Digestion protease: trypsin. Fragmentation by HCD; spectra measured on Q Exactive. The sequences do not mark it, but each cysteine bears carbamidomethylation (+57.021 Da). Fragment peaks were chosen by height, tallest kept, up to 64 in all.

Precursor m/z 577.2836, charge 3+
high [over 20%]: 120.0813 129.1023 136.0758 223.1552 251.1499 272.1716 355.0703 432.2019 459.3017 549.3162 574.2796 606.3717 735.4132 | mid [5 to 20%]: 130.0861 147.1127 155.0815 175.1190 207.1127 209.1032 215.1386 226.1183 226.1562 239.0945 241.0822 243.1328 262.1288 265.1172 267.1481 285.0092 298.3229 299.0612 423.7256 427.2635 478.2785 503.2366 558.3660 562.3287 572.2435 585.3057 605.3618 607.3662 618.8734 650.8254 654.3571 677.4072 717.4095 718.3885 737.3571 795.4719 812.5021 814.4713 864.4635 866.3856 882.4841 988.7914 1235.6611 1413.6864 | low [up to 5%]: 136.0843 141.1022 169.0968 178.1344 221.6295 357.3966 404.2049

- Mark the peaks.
  147.1127 y1 +K, 459.3017 y4 +GRV, 606.3717 y5 +F, 735.4132 y6 +E, 864.4635 y7 +E, 432.2019 b3 +FFH, 503.2366 b4 +A, 574.2796 b5 +A, 866.3856 b7 +YE, 129.1023 y1-18, 130.0861 y1-17, 717.4095 y6-18, 718.3885 y6-17, 423.7256 y7-18(2+), 267.1481 a2, 404.2049 a3, 120.0813 immonium F, 136.0758 immonium Y

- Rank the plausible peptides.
  1. FFHAAYEEEFGRVK	99%

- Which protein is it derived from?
  Eukaryotic translation initiation factor 3 subunit I (EIF3I, B5X0W4), residues 269 to 282.

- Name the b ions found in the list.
  b3, b4, b5 and b7.